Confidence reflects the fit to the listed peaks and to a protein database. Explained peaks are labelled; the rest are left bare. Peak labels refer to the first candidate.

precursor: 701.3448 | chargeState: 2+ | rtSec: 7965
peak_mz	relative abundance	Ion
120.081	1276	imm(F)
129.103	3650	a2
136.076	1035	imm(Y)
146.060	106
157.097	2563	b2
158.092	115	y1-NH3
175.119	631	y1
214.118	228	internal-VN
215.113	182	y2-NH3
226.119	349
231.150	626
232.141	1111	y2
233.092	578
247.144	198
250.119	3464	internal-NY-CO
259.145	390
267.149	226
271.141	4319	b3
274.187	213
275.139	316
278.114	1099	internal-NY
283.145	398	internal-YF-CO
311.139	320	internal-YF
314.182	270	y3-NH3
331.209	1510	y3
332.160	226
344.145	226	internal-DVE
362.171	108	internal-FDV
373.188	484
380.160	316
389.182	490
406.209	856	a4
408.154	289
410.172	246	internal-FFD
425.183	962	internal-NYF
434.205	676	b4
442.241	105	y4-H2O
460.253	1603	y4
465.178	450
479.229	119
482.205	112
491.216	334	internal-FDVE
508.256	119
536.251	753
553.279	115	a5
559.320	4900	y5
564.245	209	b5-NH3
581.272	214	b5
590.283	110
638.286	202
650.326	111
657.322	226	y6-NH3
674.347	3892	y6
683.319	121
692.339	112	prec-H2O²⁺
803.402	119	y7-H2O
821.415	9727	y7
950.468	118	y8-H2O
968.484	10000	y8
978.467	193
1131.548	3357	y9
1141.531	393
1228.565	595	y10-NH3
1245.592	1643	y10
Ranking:
1. GVNYFFDVEVGR: near certain
Mods: none
Chemical formula: C65H92N16O19
Calculated monoisotopic mass: 1400.6725 Da
Precursor mass error: +1.8 ppm
Explained intensity: 89%
Cleavages seen: 10 of 11
Order not shown by the fragments: G1-V2

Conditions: Material from Homo sapiens was analysed. Recorded for this sample: material: stimulated saliva; extract: LysC and trypsin digest; method: nano-LC C18 reversed phase, Q Exactive HF, top12 DDA HCD. Peptide fragmentation: HCD.